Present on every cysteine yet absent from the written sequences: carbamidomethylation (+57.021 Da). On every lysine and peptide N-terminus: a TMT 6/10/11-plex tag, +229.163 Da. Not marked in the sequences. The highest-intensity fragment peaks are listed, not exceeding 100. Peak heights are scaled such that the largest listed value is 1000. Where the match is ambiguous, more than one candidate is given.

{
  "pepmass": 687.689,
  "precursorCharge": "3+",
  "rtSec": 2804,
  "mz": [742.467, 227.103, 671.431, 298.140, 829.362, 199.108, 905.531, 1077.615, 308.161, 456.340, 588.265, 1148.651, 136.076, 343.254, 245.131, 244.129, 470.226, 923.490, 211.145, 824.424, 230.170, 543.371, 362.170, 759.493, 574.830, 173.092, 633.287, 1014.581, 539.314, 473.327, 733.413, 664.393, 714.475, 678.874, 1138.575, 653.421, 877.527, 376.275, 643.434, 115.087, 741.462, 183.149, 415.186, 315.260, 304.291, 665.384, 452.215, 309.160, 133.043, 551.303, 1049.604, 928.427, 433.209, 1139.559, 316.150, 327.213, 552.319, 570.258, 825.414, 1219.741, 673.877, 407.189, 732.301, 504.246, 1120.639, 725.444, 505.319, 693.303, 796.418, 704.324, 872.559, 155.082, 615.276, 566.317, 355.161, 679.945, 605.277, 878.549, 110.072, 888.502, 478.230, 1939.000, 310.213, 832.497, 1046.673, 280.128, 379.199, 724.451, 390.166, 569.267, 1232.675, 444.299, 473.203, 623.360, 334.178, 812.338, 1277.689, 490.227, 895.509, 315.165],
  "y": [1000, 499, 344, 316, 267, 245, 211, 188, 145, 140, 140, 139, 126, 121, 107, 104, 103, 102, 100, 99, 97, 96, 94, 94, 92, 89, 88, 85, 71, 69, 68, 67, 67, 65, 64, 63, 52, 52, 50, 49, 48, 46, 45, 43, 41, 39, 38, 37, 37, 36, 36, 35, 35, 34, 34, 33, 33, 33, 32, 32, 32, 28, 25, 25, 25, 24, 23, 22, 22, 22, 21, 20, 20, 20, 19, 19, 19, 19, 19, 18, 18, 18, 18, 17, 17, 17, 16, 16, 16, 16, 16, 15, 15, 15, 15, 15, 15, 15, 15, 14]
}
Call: SYALCVPLVPGEGCGPR
Conf.: probable
Other possibilities: none
Modified residues: only the fixed ones | Formula: C87[13C]4H146N23[15N]O26S2 | Monoisotopic mass: 2060.0386 Da | Backbone bonds with an ion: 7 of 16 | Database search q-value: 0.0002 | From protein: UMP-CMP kinase 2, mitochondrial (Cmpk2, D3ZC63)
Peak assignments:
* 829.362 = y8
* 136.076 = imm. Y
* 923.490 = b6
* 824.424 = b5
* 230.170 = intact tag
* 664.393 = b4
* 1138.575 = y11
* 415.186 = y8 2+
* 133.043 = imm. C(cam)
* 551.303 = b3
* 928.427 = y9
* 732.301 = y7
* 1232.675 = b9
* 812.338 = y8-NH3

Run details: The sample was taken from Rattus norvegicus. Conditions of this sample: material: adenohypophysis; multiplexed conditions: negative control and GnRH (gonadorelin) treated. Enzyme used for proteolysis: trypsin. The measurements used Q Exactive HF as the mass spectrometer and HCD for fragmentation.